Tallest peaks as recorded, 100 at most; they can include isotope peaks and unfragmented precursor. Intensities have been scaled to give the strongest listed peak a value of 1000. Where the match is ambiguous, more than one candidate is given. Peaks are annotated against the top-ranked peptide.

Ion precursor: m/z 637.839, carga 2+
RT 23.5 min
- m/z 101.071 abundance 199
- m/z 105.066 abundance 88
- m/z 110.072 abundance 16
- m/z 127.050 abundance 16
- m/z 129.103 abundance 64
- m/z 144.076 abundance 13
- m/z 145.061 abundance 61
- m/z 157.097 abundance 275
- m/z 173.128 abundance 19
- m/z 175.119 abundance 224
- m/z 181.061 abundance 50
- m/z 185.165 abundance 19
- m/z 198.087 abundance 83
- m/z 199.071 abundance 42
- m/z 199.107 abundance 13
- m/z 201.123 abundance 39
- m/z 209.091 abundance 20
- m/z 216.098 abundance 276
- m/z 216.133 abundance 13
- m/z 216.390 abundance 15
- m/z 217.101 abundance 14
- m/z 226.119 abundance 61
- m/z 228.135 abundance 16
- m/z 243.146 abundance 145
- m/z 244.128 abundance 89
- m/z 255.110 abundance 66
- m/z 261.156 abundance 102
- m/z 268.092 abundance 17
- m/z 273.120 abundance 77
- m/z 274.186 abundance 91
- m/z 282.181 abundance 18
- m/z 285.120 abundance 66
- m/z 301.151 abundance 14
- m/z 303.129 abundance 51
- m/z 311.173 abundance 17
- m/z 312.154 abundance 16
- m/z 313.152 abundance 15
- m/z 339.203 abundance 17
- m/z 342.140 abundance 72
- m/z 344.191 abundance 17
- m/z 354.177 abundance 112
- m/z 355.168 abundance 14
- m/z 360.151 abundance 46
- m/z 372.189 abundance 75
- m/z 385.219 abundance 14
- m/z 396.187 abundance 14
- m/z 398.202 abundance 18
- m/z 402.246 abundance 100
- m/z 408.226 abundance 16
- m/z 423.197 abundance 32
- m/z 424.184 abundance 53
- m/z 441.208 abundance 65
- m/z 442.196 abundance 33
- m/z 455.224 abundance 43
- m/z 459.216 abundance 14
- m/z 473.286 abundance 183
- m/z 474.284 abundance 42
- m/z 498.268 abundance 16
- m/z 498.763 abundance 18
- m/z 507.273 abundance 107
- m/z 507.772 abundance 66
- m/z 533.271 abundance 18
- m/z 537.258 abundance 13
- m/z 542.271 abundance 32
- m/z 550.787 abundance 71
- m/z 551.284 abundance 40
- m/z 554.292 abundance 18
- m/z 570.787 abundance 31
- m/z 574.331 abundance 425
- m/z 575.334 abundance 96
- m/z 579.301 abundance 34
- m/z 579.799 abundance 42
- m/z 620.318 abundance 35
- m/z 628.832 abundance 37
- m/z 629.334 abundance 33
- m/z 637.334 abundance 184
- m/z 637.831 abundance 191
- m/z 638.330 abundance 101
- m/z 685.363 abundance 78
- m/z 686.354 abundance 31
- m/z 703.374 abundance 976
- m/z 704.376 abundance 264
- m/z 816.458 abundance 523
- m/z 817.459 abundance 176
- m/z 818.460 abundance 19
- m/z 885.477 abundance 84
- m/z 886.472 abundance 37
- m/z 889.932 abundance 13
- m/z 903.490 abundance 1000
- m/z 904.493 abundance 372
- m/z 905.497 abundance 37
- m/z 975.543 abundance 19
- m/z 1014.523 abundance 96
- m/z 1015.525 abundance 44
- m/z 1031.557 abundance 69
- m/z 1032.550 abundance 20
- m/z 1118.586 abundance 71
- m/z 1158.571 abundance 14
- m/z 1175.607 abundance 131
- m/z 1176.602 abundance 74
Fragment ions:
mz,ion
175.119,y1 +R
274.186,y2 +V
402.246,y3 +Q
473.286,y4 +A
574.331,y5 +T
703.374,y6 +E
816.458,y7 +I
903.490,y8 +S
1031.557,y9 +Q
1118.586,y10 +S
1175.607,y11 +G
157.097,b2 +VG
244.128,b3 +S
372.189,b4 +Q
459.216,b5 +S
385.219,y3-NH3
685.363,y6-H2O
686.354,y6-NH3
885.477,y8-H2O
1014.523,y9-NH3
507.273,y9-H2O++
550.787,y10-H2O++
1158.571,y11-NH3
579.301,y11-H2O++
226.119,b3-H2O
354.177,b4-H2O
441.208,b5-H2O
442.196,b5-NH3
554.292,b6-H2O
129.103,a2
216.133,a3
344.191,a4
628.832,prec-H2O++
127.050,GS-H2O internal
145.061,GS internal
173.128,SI-CO internal
198.087,SQ-H2O internal
201.123,SI internal
216.098,SQ internal
228.135,QV internal
255.110,GSQ-H2O internal
273.120,GSQ internal
285.120,SQS-H2O internal
301.151,TAQ internal
303.129,SQS internal
360.151,GSQS internal
101.071,immonium Q
217.101,SQ internal M+1
474.284,y4 M+1
507.772,y9-H2O++ M+1
551.284,y10-H2O++ M+1
575.334,y5 M+1
579.799,y11-H2O++ M+1
629.334,prec-H2O++ M+1
704.376,y6 M+1
817.459,y7 M+1
818.460,y7 M+2
904.493,y8 M+1
905.497,y8 M+2
1015.525,y9-NH3 M+1
1176.602,y11 M+1
Rank 1: VGSQSIETAQVR [secure, 99%]
Mods: none
Elemental formula: C52H91N17O20
Theoretical neutral mass: 1273.6626 Da
Share of listed intensity explained: 82%
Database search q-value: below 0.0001
Protein match: Uncharacterized protein (FRAAL6236, Q0RCG5)
Species: Frankia alni
Neutral mass: 1273.663 Da
Residues the ladder does not order: none

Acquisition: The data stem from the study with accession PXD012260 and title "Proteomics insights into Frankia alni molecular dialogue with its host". The material is from Frankia alni ACN14a. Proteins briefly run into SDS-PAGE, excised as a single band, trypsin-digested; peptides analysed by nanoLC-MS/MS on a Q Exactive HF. Digestion enzyme: trypsin.